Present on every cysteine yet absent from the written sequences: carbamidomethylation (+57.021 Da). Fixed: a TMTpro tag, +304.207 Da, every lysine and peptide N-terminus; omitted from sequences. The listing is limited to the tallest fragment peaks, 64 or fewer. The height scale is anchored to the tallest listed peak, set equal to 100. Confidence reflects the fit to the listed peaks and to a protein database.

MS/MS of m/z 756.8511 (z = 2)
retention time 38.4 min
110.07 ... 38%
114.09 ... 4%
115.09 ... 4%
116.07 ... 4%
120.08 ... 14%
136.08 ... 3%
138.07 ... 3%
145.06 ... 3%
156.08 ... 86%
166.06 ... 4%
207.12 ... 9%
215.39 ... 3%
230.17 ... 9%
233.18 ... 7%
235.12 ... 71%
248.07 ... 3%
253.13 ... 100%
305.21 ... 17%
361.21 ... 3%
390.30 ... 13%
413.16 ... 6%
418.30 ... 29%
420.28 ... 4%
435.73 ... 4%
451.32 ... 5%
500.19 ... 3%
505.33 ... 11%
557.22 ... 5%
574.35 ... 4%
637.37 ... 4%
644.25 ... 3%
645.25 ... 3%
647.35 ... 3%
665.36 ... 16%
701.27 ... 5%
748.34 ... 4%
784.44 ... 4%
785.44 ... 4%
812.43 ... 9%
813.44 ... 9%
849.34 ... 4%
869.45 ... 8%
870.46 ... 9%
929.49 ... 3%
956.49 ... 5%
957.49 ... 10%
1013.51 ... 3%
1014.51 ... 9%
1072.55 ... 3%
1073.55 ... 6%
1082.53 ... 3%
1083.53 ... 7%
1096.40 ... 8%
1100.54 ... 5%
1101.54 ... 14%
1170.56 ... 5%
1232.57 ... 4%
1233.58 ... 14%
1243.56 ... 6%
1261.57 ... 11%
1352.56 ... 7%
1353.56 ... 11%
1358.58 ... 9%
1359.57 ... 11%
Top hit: ISCFGSGSCPH (0.99)
Modified residues: only the fixed ones
Chemical formula: C57[13C]7H98N16[15N]2O20S2
Calculated mass: 1511.6822 Da
Precursor error: +3.6 ppm
Bonds covered: 10 of 10
Protein match: Dual E2 ubiquitin-conjugating enzyme/E3 ubiquitin-protein ligase BIRC6 (BIRC6, Q9NR09)
Specificity: one end was not made by the enzyme
Fragment assignments:
- 110.07: H immonium
- 120.08: F immonium
- 138.07: y1-H2O
- 145.06: int(GS)
- 156.08: y1
- 235.12: y2-H2O
- 248.07: int(SC)
- 253.13: y2
- 305.21: whole tag
- 390.30: a1
- 413.16: y3
- 418.30: b1
- 500.19: y4
- 505.33: b2
- 557.22: y5
- 637.37: a3
- 644.25: y6
- 647.35: b3-H2O
- 665.36: b3
- 701.27: y7
- 748.34: precursor-NH3 2+
- 784.44: a4
- 785.44: a4 isotope
- 812.43: b4
- 813.44: b4 isotope
- 869.45: b5
- 870.46: b5 isotope
- 956.49: b6
- 1013.51: b7
- 1072.55: a8
- 1082.53: b8-H2O
- 1100.54: b8

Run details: The sample analysed here came from Homo sapiens. Sample conditions: material: cells; health: childhood B cell precursor acute lymphoblastic leukemia; extract: soluble protein after heat treatment; fraction: 55. Digestion of the proteins employed trypsin. Instrument: Q Exactive HF (fragmentation by HCD).